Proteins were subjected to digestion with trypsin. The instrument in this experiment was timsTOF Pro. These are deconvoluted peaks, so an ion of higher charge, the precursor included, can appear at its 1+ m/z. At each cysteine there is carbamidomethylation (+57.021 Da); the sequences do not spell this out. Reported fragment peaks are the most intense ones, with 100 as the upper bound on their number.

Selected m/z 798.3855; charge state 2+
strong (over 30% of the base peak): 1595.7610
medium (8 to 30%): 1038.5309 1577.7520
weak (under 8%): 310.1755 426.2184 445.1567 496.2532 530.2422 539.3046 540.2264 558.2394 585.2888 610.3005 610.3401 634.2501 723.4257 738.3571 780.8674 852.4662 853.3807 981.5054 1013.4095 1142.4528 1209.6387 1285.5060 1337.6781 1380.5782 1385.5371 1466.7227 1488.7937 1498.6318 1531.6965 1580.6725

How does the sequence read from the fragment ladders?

At charge 2+, a precursor m/z of 798.3855 gives a neutral mass of 1594.756 Da.

y series, C-terminal end first, starting from the mass of water plus a proton (19.018):
y(n) 426.2184: +407.2006 = a gap of unknown composition
y(n) 539.3046: +113.0862 = L/I
y(n) 610.3401: +71.0355 = A
y(n) 723.4257: +113.0856 = L/I
y(n) 852.4662: +129.0405 = E
y(n) 981.5054: +129.0392 = E
y(n) 1038.5309: +57.0255 = G
y(n) 1337.6781: +299.1472 = possibly L/I + W
y(n) 1466.7227: +129.0446 = E
Intact peptide (MH+) less the final y ion: 129.04 = E

b ions: N-terminus first, starting mass one proton (1.007):
b(n) 445.1567: +444.1494 = a gap of unknown composition
b(n) 558.2394: +113.0827 = L/I

Joining the ladders at b 445.1567 and y 1337.6781: 186.06 = possibly W, or A + D, or E + G

The steps fix EE(186.06 Da)LGEELAL(407.2006 Da), where a mass stands for residues that they leave open. Read L as L or I.

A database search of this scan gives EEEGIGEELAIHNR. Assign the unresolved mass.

186.06 = EG (calculated 186.064)
407.2006 = HNR (calculated 407.203)
Peptide mass: 1594.759 Da (calculated).

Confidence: 0.99
Fragment assignments: p (1595.76) | y9 (1038.53) | y5 (610.34) | y12 (1337.68) | y4 (539.30) | y7 (852.47) | y3 (426.22) | y6 (723.43) | b4 (445.16) | y13 (1466.72) | a5 (530.24) | b5-H2O (540.23) | b5 (558.24) | y8 (981.51)